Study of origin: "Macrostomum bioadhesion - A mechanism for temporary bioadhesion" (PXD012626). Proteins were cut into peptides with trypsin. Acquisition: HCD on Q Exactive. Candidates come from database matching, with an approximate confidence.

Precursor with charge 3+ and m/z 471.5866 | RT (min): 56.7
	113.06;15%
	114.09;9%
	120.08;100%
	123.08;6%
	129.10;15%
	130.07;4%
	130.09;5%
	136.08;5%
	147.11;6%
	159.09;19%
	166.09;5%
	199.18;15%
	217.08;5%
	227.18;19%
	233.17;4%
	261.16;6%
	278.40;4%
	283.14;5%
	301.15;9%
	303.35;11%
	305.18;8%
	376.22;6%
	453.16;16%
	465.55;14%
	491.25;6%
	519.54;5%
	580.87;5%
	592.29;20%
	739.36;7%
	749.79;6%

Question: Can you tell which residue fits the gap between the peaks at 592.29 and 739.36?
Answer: With a residue mass of 147.07, phenylalanine (F) matches the gap of 147.07.

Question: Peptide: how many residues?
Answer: 13 residues in total.

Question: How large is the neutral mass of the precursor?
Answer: Neutral mass = 3 × (m/z − 1.00728) = 1411.738 Da.

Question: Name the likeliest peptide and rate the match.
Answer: NSVLFLFTDASAK
How sure: confident
Not ruled out: none found

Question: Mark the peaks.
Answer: 120.08: F immonium | 592.29: y6 | 129.10: y1-H2O | 301.15: b3 | 305.18: y3 | 739.36: y7 | 376.22: y4 | 147.11: y1 | 261.16: internal LF | 491.25: y5 | 130.09: y1-NH3 | 283.14: b3-H2O | 217.08: internal TD | 233.17: internal LF-CO

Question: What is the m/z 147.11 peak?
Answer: Peak m/z 147.11 -> y1: the last residue (K), charge 1+.